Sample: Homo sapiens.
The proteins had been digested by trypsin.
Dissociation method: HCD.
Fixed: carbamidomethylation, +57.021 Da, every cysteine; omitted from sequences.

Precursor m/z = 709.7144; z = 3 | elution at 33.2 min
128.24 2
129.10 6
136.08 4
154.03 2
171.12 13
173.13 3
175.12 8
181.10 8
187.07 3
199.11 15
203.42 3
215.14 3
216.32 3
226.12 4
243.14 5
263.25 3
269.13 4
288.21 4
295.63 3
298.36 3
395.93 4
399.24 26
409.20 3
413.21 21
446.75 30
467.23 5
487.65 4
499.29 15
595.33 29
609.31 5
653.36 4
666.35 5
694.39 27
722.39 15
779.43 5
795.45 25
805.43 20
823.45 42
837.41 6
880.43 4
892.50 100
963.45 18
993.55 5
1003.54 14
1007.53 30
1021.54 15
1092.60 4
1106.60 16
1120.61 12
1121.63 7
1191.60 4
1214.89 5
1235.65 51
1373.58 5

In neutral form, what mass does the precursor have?
2126.121 Da; that is (m/z − 1.00728) times 3.

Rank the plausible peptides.
LERPPETPTVDPTVKYER
Confidence: firm
Not ruled out: nothing close

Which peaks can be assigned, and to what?
y1 175.12 | y3 467.23 | y4 595.33 | y5 694.39 | y6 795.45 | y7 892.50 | y7²⁺ 446.75 | y8 1007.53 | y9 1106.60 | b2 243.14 | b3 399.24 | b6 722.39 | b7 823.45 | b9 1021.54 | b10 1120.61 | b11 1235.65 | b7-H2O 805.43 | b9-H2O 1003.54 | a2 215.14 | a9 993.55 | TP-CO internal 171.12 | TP-H2O internal 181.10 | TP internal 199.11 | PTVD internal 413.21 | Y immonium 136.08

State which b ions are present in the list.
b2, b3, b6, b7, b9, b10 and b11.

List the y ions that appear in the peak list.
y1, y3, y4, y5, y6, y7, y8 and y9.